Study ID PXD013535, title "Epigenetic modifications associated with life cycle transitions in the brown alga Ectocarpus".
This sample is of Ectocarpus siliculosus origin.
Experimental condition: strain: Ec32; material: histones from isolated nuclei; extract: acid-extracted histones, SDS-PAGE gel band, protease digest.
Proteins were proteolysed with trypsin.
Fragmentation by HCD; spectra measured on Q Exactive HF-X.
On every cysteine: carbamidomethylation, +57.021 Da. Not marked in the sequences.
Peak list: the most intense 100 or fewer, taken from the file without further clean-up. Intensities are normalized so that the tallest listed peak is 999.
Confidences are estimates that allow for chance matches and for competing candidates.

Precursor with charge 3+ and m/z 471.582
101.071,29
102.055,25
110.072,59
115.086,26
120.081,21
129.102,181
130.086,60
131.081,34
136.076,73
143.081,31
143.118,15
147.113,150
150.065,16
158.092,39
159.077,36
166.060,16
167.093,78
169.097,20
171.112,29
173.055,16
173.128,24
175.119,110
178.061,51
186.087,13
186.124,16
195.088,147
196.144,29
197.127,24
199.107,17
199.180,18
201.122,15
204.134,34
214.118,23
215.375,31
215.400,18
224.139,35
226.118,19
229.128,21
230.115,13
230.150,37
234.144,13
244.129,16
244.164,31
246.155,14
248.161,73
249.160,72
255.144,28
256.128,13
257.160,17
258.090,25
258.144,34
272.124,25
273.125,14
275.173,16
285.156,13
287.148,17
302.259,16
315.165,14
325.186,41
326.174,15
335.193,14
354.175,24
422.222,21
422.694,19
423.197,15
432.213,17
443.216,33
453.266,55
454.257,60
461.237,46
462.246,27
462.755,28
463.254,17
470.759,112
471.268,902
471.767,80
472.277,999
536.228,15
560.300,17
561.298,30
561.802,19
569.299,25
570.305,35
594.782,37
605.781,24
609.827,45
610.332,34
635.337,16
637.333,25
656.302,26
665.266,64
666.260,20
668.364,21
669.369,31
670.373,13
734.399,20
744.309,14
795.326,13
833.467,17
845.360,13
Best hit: GHPCKVVNVSTSK (confidence 99%)
Modifications: only the fixed ones
Formula: C59H101N19O19S
Monoisotopic mass: 1411.7242 Da
Explained intensity: 17%
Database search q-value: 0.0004
Taxon: Ectocarpus siliculosus
Order taken from the database: G1-H2, C4-K5, N8-V9
Identified fragments: 147.113 -> y1; 234.144 -> y2; 335.193 -> y3; 422.222 -> y4; 635.337 -> y6; 734.399 -> y7; 833.467 -> y8; 561.298 -> y10++; 609.827 -> y11++; 195.088 -> b2; 129.102 -> y1-H2O; 130.086 -> y1-NH3; 167.093 -> a2; 110.072 -> imm(H); 561.802 -> y10++ iso1; 610.332 -> y11++ iso1